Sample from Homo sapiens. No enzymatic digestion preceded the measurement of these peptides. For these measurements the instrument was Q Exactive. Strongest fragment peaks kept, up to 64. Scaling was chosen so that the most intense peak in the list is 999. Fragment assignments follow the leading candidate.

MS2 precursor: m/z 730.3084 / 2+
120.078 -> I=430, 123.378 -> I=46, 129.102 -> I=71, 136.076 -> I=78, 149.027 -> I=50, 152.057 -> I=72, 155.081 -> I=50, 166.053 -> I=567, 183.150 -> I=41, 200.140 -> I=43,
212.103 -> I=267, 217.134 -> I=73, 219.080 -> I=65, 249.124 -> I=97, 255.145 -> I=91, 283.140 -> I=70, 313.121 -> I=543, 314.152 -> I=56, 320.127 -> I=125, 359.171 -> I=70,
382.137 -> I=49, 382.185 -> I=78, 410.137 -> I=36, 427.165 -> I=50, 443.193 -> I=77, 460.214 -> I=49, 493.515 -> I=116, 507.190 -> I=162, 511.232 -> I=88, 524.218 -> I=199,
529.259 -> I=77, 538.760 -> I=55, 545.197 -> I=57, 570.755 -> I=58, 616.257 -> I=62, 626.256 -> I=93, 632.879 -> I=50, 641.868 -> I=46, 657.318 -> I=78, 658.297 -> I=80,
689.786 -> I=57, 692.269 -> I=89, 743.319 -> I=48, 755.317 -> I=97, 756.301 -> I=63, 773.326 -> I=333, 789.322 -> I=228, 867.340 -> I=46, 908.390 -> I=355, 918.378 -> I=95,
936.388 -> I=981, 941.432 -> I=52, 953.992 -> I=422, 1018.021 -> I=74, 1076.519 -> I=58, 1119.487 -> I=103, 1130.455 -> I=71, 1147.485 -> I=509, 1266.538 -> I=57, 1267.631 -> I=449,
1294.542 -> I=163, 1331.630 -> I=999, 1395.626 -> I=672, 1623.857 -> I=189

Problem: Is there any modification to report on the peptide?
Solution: Yes, it is modified: oxidation on M11.

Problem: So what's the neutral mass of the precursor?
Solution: Neutral mass: 1458.602 Da; formula: (m/z − 1.00728) × 2.

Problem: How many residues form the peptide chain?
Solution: 11 amino acid residues.

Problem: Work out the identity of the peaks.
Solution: 136.076 immonium Y, 166.053 y(1)+, 212.103 internal-PN, 217.134 a(2)+, 249.124 y(2)-CH4SO+, 313.121 y(2)+, 359.171 internal-PNF, 382.137 internal-HED, 382.185 internal-PFH, 410.137 y(3)-NH3+, 427.165 y(3)+, 507.190 y(4)-NH3+, 511.232 internal-PFHE, 524.218 y(4)+, 529.259 b(4)+, 545.197 internal-HEDY, 626.256 internal-PFHED, 658.297 b(5)+, 755.317 b(6)-H2O+, 773.326 b(6)+, 789.322 internal-PFHEDY, 908.390 a(7)+, 918.378 b(7)-H2O+, 936.388 b(7)+, 1119.487 a(9)+, 1130.455 b(9)-NH3+, 1147.485 b(9)+, 1294.542 b(10)+

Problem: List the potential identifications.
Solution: FPFHEDYPNFM(ox)
Reliability: confident

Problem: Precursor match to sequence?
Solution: The calculated m/z is 730.3030, so the error is +7.4 ppm.

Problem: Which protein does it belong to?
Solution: Dimethylaniline monooxygenase [N-oxide-forming] 4 (FMO4, P31512), residues 72 to 82.

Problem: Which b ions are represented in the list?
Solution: b4, b5, b6, b7, b9 and b10.